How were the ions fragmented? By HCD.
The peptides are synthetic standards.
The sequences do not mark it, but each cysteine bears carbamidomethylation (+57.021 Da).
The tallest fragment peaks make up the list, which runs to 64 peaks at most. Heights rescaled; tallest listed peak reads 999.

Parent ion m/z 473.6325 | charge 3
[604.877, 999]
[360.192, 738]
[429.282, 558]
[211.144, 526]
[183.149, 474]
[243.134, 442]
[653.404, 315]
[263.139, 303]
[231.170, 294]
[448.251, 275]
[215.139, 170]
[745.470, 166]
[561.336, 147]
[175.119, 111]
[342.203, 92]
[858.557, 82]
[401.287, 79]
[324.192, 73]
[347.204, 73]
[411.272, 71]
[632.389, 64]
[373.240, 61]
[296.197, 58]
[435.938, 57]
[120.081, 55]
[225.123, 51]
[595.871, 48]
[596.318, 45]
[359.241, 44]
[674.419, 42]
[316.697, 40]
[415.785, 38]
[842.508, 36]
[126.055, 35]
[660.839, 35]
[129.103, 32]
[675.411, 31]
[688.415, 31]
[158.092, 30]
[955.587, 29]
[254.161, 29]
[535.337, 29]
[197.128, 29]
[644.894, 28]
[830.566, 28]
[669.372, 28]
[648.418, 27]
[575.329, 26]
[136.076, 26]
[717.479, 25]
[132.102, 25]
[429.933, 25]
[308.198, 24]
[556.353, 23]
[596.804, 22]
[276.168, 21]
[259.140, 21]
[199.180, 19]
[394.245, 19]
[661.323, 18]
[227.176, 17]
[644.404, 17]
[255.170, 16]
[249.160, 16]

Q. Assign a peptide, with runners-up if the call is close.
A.
1. LPPRLPALLTATR (95%)

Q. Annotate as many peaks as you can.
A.
| m/z | ion |
|---|---|
| 175.119 | y1 |
| 276.168 | y2 |
| 347.204 | y3 |
| 448.251 | y4 |
| 561.336 | y5 |
| 674.419 | y6 |
| 842.508 | y8 |
| 955.587 | y9 |
| 556.353 | y10++ |
| 604.877 | y11++ |
| 653.404 | y12++ |
| 435.938 | y12+++ |
| 211.144 | b2 |
| 308.198 | b3 |
| 745.470 | b7 |
| 373.240 | b7++ |
| 858.557 | b8 |
| 158.092 | y1-NH3 |
| 259.140 | y2-NH3 |
| 595.871 | y11-H2O++ |
| 644.404 | y12-H2O++ |
| 644.894 | y12-NH3++ |
| 183.149 | a2 |
| 717.479 | a7 |
| 830.566 | a8 |
| 197.128 | internal-LT-H2O |
| 199.180 | internal-LL-CO |
| 215.139 | internal-LT |
| 227.176 | internal-LL |
| 254.161 | internal-PR |
| 535.337 | internal-PRLPA |
| 632.389 | internal-PPRLPA |
| 648.418 | internal-PRLPAL |